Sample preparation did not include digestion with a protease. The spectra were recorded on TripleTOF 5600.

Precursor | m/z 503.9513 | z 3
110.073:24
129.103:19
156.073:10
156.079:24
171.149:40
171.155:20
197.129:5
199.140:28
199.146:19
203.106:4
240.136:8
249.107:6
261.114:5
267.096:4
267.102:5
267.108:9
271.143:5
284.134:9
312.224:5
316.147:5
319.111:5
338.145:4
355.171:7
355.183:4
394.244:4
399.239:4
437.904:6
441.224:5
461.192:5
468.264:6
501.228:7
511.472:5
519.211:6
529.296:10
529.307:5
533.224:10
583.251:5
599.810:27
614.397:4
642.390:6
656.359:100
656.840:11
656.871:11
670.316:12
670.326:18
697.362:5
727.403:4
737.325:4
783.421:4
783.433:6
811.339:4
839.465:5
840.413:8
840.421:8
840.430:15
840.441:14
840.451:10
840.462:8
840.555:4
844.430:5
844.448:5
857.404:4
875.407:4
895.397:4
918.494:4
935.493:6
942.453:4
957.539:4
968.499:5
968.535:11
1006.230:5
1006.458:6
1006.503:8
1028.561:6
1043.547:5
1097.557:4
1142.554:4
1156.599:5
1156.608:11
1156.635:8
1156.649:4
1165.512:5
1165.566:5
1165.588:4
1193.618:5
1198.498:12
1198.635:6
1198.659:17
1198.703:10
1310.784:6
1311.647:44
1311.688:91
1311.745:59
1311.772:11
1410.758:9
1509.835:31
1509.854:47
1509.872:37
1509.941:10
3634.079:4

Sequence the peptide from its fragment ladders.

Precursor record: m/z 503.9513 | charge 3+ | neutral mass 1508.832 Da.

The y ladder begins at 19.018 (water plus a proton) and is read from the C-terminus:
y1 156.079: +137.061 = H
y2 284.134: +128.055 = Q
y3 355.171: +71.037 = A
y4 468.264: +113.093 = L/I
y6 670.316: +202.052 = perhaps D + S (order unknown)
y8 840.421: +170.105 = perhaps A + V, or G + L/I (order unknown)
y9 968.499: +128.078 = K
y10 1097.557: +129.058 = E
y12 1311.688: +214.131 = perhaps L/I + T (order unknown)
y13 1410.758: +99.070 = V
MH+ exceeds the last y ion by 99.08, corresponding to V

From a start of one proton (1.007), the b ions read from the N-terminal end:
b2 199.146: +198.139 = maybe V + V
b3 312.224: +113.078 = L/I

Joining the ladders at b 312.224 and y 1097.557: 101.07 = T

What the steps support is VVLTEK(170.105 Da)(202.052 Da)LAQH; they leave the rest open. Leu and Ile weigh the same, so both are written L.

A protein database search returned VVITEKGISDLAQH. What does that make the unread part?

GI weighs 170.106, for the gap of 170.105.
SD weighs 202.059, for the gap of 202.052.
Its calculated mass is 1508.820 Da, and the precursor gives 1508.832.

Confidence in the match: 99%
Fragment matches: 110.07 = immonium H; 156.08 = y1+; 171.15 = a2+; 199.15 = b2+; 267.11 = y2-NH3+; 284.13 = y2+; 312.22 = b3+; 316.15 = int(ISD); 338.15 = y3-NH3+; 355.17 = y3+; 437.90 = y12+++; 468.26 = y4+; 599.81 = y11++; 656.36 = y12++; 656.87 = y12++ isotope; 670.32 = y6+; 697.36 = y13-NH3++; 783.42 = y7+; 840.42 = y8+; 968.50 = y9+; 1097.56 = y10+; 1198.64 = y11+; 1311.69 = y12+; 1410.76 = y13+; 1509.84 = parent+